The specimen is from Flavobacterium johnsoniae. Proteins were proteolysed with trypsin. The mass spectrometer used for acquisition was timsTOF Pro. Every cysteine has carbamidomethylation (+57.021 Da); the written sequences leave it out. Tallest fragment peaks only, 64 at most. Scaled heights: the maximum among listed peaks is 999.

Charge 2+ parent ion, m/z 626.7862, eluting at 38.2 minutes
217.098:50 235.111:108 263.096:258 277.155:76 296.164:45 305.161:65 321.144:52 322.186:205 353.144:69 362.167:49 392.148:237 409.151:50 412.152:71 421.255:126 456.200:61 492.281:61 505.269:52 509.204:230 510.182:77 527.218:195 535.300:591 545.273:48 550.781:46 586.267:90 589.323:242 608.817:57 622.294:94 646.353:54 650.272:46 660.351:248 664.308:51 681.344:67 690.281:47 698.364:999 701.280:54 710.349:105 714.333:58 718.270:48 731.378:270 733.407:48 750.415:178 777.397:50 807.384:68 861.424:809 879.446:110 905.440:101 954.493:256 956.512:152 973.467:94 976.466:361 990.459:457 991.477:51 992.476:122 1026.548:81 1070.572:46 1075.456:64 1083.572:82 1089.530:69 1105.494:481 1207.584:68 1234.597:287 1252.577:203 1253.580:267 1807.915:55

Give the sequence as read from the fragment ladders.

The neutral mass calculated from the precursor m/z 626.7862 and charge 2+ is 1251.558 Da.

In the y series, reading runs from the C-terminus and begins at water plus a proton (19.018):
y2 322.186: +303.168 = perhaps F + R (order unknown)
y3 421.255: +99.069 = V
y4 535.300: +114.045 = N
y5 698.364: +163.064 = Y
y6 861.424: +163.060 = Y
y7 990.459: +129.035 = E
y8 1105.494: +115.035 = D
The last y ion falls 147.07 short of MH+, which corresponds to F

Beginning at a proton (1.007), read the b ions from the N-terminus:
b(n) 392.148: +391.141 = residues left unassigned
b(n) 718.270: +326.122 = a mass that would fit Y + Y

Reading, N- to C-terminus: FDEYYNV[303.168 Da] (unresolved stretches are given as masses).

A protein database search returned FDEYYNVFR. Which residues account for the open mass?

The gap of 303.168 is FR, calculated 303.170.
The peptide's calculated mass is 1251.556 Da.

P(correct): 99%
Annotated peaks: 235.11 (a2) | 305.16 (y2-NH3) | 322.19 (y2) | 392.15 (b3) | 421.26 (y3) | 535.30 (y4) | 681.34 (y5-NH3) | 690.28 (a5) | 698.36 (y5) | 718.27 (b5) | 861.42 (y6) | 990.46 (y7) | 1105.49 (y8)